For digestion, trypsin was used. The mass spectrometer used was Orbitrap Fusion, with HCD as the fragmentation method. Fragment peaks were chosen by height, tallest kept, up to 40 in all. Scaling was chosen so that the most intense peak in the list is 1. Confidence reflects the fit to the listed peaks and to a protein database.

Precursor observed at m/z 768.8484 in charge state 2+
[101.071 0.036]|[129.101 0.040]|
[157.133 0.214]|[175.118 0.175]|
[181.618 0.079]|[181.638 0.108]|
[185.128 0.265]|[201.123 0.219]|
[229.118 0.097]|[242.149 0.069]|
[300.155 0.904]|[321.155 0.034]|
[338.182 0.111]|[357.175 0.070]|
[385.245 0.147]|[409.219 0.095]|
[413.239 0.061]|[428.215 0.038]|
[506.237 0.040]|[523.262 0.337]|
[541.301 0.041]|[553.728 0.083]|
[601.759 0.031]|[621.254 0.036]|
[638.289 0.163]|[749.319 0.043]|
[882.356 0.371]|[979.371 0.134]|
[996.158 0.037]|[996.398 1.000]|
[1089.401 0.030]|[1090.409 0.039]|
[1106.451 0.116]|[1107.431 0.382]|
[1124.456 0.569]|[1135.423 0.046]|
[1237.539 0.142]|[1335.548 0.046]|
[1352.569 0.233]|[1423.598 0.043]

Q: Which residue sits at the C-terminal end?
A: Arginine (R).

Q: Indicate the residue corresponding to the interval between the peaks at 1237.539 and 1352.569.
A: A gap of 115.030 fits aspartate (D), residue mass 115.027.

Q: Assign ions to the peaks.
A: 101.07 -> immonium Q, 157.13 -> a2, 175.12 -> y1, 185.13 -> b2, 201.12 -> int DL-28, 229.12 -> int DL, 242.15 -> int LQ, 300.16 -> b3, 321.16 -> y2-17, 338.18 -> y2, 357.18 -> int DLQ, 385.25 -> a4, 409.22 -> y3, 413.24 -> b4, 428.22 -> int ADLQ, 506.24 -> y4-17, 523.26 -> y4, 541.30 -> b5, 553.73 -> y9-18^2+, 621.25 -> y5-17, 638.29 -> y5, 749.32 -> y6-18, 882.36 -> y7, 979.37 -> y8-17, 996.40 -> y8, 1106.45 -> y9-18, 1107.43 -> y9-17, 1124.46 -> y9, 1237.54 -> y10, 1335.55 -> y11-17, 1352.57 -> y11, 1423.60 -> y12

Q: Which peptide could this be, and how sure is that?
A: LADLQNDEDNAYR (secure)

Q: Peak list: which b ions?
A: b2, b3, b4 and b5.

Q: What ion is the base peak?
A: That peak, m/z 996.398, is y8: the last 8 residues (NDEDNAYR), charge 1+.

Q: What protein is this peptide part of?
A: Small ribosomal subunit protein eS1y (RPS3AB, Q42262), residues 70 to 82.

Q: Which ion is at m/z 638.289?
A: What appears at m/z 638.289 is y5, namely the last 5 residues (DNAYR), charge 1+.